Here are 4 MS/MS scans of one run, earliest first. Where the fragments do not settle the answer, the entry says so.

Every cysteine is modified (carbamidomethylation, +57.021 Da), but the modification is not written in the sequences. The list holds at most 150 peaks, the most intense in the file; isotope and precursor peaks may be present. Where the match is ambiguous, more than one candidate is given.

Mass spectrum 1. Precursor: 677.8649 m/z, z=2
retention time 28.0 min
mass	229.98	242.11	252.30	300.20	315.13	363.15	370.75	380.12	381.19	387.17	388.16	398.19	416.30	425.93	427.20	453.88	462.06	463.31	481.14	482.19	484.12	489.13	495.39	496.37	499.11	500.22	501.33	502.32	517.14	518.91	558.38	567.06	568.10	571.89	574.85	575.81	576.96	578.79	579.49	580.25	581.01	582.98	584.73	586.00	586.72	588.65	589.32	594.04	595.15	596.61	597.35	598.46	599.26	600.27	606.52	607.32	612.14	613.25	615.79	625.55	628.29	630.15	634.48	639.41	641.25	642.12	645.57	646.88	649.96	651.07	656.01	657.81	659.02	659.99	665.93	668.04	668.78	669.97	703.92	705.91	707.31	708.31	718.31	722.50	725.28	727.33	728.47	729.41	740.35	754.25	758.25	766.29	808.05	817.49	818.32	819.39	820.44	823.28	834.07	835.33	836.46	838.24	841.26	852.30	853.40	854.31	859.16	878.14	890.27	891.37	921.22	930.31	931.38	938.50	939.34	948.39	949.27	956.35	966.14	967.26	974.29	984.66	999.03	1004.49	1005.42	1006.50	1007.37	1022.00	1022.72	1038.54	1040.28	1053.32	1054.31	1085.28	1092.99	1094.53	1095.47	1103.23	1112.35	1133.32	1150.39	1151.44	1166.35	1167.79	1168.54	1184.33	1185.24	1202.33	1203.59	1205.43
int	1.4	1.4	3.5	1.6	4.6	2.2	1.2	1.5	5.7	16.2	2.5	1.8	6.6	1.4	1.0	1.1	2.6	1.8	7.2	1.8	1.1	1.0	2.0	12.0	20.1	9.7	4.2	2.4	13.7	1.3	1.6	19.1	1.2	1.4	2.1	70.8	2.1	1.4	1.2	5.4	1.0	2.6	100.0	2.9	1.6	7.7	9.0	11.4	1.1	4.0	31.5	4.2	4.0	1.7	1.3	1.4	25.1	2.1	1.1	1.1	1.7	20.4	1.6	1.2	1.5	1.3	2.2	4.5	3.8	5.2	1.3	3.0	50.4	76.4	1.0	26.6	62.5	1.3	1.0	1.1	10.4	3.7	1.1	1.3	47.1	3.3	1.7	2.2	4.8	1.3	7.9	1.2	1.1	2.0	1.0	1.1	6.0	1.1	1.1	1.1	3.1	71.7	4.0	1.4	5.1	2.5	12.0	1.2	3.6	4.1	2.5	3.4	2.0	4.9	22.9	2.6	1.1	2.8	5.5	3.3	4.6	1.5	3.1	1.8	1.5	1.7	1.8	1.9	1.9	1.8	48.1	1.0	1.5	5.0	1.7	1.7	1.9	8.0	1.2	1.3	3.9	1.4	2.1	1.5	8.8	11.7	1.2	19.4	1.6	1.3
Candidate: GEKGQPQELGRR
How sure: 80%
Interpreted peaks: 315.13 b3, 575.81 y10-H2O++, 580.25 b6-NH3, 584.73 y10++, 597.35 b6, 598.46 b6 M+1, 630.15 y5, 668.78 precursor-H2O++, 707.31 b7-H2O, 725.28 b7, 740.35 y6-H2O, 758.25 y6, 836.46 b8-H2O, 939.34 a9, 1040.28 y9, 1168.54 y10

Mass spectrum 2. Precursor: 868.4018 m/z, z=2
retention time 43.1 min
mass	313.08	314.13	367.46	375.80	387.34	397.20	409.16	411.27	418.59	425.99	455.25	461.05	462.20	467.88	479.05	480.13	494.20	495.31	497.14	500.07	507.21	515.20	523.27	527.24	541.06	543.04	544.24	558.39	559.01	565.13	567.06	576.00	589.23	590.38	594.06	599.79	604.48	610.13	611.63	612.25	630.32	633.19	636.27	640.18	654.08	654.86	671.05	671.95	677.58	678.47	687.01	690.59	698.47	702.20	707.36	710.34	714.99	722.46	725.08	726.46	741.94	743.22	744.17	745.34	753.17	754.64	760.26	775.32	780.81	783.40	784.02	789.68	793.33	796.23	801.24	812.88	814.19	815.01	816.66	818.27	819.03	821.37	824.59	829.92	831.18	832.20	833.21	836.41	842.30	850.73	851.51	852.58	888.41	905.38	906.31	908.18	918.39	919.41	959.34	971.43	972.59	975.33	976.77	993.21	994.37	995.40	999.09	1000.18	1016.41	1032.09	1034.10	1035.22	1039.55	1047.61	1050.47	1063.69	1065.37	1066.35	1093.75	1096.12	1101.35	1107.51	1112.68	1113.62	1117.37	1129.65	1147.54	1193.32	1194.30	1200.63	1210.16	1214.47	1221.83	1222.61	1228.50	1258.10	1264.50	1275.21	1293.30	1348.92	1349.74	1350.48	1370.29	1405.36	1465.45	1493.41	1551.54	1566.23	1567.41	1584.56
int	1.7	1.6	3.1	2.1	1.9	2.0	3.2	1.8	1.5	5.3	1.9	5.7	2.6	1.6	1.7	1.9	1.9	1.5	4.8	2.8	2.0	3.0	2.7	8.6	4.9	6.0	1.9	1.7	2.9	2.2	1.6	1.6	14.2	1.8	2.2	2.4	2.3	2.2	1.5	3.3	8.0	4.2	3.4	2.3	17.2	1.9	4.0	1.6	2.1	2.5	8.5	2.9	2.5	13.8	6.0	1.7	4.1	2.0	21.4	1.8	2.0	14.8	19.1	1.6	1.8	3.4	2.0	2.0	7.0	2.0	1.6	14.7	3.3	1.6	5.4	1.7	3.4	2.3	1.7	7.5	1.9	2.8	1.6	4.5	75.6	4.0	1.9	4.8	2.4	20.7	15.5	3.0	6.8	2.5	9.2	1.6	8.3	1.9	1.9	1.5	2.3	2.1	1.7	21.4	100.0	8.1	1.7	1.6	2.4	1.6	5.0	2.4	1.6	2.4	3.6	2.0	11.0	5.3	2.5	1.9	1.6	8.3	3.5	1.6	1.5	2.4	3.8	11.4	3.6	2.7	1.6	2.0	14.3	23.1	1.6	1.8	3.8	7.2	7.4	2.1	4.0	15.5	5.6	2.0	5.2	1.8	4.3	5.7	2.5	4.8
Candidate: not identified

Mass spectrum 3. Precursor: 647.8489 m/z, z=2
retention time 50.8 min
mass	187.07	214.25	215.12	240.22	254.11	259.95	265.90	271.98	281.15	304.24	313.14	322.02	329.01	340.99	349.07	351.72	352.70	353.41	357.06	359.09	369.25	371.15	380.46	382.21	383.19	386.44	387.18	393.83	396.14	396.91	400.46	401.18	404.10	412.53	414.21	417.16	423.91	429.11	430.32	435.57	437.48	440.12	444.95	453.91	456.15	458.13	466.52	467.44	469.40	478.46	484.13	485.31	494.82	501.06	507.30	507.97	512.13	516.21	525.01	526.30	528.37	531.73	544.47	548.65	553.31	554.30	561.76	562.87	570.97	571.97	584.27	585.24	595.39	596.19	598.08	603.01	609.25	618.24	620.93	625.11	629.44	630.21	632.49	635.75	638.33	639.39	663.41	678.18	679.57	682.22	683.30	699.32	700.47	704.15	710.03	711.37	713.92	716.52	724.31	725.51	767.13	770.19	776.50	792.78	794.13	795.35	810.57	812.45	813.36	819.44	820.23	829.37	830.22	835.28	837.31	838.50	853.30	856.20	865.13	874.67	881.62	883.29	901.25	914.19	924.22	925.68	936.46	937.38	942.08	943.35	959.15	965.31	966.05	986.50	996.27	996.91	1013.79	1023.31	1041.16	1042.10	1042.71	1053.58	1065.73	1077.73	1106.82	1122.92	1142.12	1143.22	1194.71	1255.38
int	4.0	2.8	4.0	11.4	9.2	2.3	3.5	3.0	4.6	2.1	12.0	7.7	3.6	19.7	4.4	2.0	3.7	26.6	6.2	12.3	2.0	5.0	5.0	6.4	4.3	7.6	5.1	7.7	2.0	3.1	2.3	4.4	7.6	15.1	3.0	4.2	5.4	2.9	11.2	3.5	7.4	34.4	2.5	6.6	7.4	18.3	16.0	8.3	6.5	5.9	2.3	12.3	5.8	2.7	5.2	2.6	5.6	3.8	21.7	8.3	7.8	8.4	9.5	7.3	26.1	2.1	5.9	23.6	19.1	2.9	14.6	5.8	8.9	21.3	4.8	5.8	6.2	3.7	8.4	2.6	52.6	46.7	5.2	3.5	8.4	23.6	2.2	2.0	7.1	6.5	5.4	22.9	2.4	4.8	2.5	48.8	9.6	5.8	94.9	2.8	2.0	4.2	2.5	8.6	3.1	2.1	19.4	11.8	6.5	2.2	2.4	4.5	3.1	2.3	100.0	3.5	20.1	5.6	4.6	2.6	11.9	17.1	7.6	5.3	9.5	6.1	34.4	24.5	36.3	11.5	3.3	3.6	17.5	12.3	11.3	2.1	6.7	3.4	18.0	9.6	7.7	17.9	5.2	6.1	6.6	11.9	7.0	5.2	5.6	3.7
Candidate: RDSAAKEPPAPR
How sure: 40%
Interpreted peaks: 254.11 b2-H2O or y2-H2O, 340.99 b3-H2O, 359.09 b3, 430.32 b4, 440.12 y4, 484.13 b5-NH3, 629.44 b6, 837.31 b8-H2O, 936.46 y9, 937.38 y9 M+1

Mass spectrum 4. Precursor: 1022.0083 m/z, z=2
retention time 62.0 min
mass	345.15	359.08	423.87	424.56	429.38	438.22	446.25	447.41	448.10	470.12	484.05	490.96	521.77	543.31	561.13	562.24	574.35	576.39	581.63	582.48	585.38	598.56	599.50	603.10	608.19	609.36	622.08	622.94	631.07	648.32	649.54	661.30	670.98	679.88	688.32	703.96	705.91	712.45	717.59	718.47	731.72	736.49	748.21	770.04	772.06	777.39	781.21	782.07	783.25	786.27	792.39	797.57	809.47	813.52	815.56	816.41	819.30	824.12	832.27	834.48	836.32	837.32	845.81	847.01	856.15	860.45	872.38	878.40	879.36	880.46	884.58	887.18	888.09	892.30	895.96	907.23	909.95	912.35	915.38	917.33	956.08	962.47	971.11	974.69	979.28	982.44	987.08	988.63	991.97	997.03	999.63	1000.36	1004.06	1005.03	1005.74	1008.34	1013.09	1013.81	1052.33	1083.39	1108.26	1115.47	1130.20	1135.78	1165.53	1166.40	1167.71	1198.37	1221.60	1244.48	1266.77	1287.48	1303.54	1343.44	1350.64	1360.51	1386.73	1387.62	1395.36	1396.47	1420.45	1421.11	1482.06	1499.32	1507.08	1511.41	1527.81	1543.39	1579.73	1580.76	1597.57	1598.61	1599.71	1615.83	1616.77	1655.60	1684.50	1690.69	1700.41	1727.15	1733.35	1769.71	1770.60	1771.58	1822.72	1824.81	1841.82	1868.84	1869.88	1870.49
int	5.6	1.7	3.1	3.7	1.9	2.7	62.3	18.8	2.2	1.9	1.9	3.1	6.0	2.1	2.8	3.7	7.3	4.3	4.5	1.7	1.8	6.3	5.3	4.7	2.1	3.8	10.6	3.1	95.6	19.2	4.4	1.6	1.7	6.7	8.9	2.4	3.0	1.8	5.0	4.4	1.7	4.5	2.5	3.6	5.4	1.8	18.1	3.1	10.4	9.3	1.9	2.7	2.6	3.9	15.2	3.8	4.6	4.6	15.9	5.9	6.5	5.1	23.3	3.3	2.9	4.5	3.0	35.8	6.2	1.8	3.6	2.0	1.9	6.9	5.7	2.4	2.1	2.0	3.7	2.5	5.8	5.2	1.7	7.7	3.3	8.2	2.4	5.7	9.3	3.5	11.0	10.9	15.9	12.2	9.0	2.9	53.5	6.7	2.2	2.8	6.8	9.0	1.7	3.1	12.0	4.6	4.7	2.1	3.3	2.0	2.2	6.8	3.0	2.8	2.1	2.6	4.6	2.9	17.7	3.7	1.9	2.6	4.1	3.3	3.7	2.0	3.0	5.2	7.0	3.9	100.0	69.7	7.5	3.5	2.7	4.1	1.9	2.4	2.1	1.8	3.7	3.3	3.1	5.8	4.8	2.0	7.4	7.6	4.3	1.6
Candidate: [Gln->pyro-Glu]-QLEEANDLLRTESDTAVR
How sure: 99%
Calculated monoisotopic mass: 2041.9916 Da | Error: +5.1 ppm | Share of listed intensity explained: 51%
Interpreted peaks: 345.15 y3, 446.25 y4, 447.41 y4 M+1, 543.31 y5-H2O, 622.08 y11-H2O++, 631.07 y11++, 648.32 y6, 688.32 y12++, 777.39 y7, 781.21 y14++, 783.25 b7, 845.81 y15++, 860.45 y8-H2O, 878.40 y8, 1013.09 precursor-H2O++, 1165.53 b10, 1166.40 b10 M+1, 1579.73 b14-H2O, 1597.57 b14, 1598.61 b14 M+1, 1769.71 b16, 1770.60 b16 M+1, 1868.84 b17, 1869.88 b17 M+1

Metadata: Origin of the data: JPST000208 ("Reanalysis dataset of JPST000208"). The sample material stems from Homo sapiens. The sample: material: cultured cells; health: colorectal cancer; mixed cell lines: SW480 (non-metastatic) and SW620 (metastatic). Protein digestion was performed with trypsin. The mass spectrometer was LTQ Orbitrap Velos. Fragment tolerance: 0.5 m/z.